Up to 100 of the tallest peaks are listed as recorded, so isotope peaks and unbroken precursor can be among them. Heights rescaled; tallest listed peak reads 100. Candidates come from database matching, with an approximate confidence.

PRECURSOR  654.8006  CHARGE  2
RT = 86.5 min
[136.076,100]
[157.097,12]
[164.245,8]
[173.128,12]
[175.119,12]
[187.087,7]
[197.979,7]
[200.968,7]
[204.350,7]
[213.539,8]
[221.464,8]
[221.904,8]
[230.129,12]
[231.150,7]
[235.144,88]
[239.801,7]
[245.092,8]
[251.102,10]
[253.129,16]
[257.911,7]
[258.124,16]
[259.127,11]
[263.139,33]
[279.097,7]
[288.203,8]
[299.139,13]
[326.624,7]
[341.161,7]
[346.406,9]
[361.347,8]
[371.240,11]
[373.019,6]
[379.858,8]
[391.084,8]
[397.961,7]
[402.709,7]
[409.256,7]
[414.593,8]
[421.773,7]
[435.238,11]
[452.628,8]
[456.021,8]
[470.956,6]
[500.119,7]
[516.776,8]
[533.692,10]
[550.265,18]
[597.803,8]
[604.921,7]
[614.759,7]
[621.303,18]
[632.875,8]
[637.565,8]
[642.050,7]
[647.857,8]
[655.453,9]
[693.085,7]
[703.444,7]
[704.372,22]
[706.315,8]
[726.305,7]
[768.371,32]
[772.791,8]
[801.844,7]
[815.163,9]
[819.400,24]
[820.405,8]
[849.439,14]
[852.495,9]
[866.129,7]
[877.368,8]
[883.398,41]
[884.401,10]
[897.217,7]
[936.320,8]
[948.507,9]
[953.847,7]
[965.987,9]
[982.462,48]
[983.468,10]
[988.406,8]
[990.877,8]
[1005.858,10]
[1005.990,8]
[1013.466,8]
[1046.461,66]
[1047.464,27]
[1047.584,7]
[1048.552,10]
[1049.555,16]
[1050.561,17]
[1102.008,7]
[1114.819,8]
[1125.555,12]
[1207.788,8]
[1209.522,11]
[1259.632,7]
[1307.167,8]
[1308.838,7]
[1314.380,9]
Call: VYYDFADM(ox)LR
Match confidence: secure
Also possible: none
PTMs: oxidation on M8 | Calculated monoisotopic mass: 1307.5856 Da | Error: +0.8 ppm | Share of listed intensity explained: 46% | Cleavages seen: 9 of 9 | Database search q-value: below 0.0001 | Residues the ladder does not order: none
Peak identities:
- 175.119: y1
- 288.203: y2
- 435.238: y3
- 550.265: y4
- 621.303: y5
- 768.371: y6
- 883.398: y7
- 1046.461: y8
- 1209.522: y9
- 263.139: b2
- 371.240: y3-CH4SO
- 704.372: y6-CH4SO
- 819.400: y7-CH4SO
- 982.462: y8-CH4SO
- 235.144: a2
- 136.076: imm(Y)
- 820.405: y7-CH4SO M+1
- 884.401: y7 M+1
- 983.468: y8-CH4SO M+1
- 1047.464: y8 M+1

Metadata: The sample derives from Chlamydomonas reinhardtii. Sample conditions: material: soluble secretome of mating gametes; extract: SDS-PAGE gel slice, tryptic digest. For digestion, trypsin was used. Instrument used: Orbitrap Fusion.